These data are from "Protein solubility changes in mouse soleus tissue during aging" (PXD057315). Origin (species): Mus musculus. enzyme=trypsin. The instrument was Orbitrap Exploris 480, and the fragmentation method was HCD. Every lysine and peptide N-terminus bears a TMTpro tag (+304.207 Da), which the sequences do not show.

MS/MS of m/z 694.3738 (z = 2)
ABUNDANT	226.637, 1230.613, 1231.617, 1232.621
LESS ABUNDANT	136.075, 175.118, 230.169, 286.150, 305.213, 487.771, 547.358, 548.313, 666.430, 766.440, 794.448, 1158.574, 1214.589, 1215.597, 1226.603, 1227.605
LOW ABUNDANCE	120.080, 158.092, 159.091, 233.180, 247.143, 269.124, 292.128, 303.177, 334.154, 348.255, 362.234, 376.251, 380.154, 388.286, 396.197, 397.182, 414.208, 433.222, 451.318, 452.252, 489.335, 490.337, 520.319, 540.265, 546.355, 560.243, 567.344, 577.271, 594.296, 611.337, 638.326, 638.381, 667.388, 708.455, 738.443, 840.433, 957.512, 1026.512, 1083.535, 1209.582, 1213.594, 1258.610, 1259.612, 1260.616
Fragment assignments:
175.118 → y(1) +R
303.177 → y(2) +Q
594.296 → y(4) +YQ
840.433 → y(6) +FV
1026.512 → y(7) +W
362.234 → b(1) +G
548.313 → b(2) +W
794.448 → b(4) +FV
957.512 → b(5) +Y
158.092 → y(1)-NH3
286.150 → y(2)-NH3
414.208 → y(3)-NH3
577.271 → y(4)-NH3
520.319 → a(2)
667.388 → a(3)
433.222 → int WFV
120.080 → imm F
136.075 → imm Y
159.091 → imm W
305.213 → tag ion
Interpretation: GWFVYQQR 99%
PTMs: only the fixed ones; Molecular formula: C60[13C]7H95N15[15N]2O15; Calculated monoisotopic mass: 1386.7369 Da; Explained intensity: 25%; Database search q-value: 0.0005; Order not fixed by the main ion series: F3-V4